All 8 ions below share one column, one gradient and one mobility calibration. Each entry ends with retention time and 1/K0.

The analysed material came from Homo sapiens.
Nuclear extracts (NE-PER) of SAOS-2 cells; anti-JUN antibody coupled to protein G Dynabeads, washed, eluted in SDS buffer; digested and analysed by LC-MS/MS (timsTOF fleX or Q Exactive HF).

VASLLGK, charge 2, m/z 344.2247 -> 1/K0 0.671, RT 21.1 min
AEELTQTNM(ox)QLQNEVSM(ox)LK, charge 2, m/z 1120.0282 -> 1/K0 1.162, RT 58.4 min
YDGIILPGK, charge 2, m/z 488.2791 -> 1/K0 0.802, RT 42.5 min
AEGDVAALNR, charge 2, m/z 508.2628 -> 1/K0 0.781, RT 19.2 min
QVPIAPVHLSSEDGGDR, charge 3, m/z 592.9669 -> 1/K0 0.817, RT 36.7 min
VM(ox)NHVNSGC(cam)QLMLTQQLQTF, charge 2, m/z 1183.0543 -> 1/K0 1.209, RT 71.9 min
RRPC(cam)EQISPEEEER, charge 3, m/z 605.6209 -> 1/K0 0.774, RT 12.8 min
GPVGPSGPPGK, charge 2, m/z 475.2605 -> 1/K0 0.767, RT 13.7 min